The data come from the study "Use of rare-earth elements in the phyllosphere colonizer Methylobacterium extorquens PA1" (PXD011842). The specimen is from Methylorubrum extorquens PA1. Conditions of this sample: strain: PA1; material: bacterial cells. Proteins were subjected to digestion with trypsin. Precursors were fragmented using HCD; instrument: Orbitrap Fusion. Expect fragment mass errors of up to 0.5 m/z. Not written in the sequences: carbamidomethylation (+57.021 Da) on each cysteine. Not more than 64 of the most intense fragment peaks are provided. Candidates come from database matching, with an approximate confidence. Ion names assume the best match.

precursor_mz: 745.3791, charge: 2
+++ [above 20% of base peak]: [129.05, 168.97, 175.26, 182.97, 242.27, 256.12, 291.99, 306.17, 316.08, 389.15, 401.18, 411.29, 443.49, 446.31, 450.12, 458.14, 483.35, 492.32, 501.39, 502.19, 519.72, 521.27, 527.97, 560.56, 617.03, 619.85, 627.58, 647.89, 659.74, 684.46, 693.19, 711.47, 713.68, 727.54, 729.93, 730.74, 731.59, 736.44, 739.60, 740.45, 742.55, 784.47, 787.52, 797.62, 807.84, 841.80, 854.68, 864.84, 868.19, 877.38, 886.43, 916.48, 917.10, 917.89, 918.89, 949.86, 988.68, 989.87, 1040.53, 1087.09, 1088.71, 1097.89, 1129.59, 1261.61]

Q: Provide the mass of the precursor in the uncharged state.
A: Neutral mass: 1488.744 Da; formula: (m/z − 1.00728) × 2.

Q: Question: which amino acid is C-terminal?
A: R, arginine.

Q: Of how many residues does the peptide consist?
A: 14 residues long.

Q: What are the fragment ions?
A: 175.26 y1+, 446.31 y4+, 659.74 y6+, 988.68 y9+, 1261.61 y12+, 316.08 b3+, 742.55 b7-H2O+, 736.44 p-H2O++, 989.87 y9+ isotope

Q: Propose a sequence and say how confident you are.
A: LDSSVEEANVALSR
Probability correct: 0.99
Runners-up: n/a